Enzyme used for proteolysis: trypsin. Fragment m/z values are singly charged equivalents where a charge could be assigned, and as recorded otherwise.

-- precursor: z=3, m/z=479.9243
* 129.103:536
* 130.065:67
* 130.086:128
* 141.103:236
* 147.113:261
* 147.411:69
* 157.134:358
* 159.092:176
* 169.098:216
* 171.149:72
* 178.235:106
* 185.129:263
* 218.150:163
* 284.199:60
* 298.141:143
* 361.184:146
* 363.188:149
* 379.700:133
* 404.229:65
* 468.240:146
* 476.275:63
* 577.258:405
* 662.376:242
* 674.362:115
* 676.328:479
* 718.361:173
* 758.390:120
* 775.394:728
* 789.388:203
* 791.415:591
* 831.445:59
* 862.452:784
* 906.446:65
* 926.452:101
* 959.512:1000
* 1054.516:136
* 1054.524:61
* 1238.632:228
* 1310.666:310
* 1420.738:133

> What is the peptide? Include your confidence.
KAAIAGHDGNVWAK (near certain)

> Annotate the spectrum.
129.103 [y1-H2O], 147.113 [y1], 1238.632 [y12], 789.388 [y7], 159.092 [imm(W)], 218.150 [y2], 468.240 [b10^2+], 1054.516 [y10], 130.086 [y1-NH3], 674.362 [y6], 926.452 [y8], 404.229 [y3]

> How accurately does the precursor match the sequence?
The calculated m/z equals 479.9248; accordingly, the error equals -1.0 ppm.

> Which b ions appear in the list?
b10.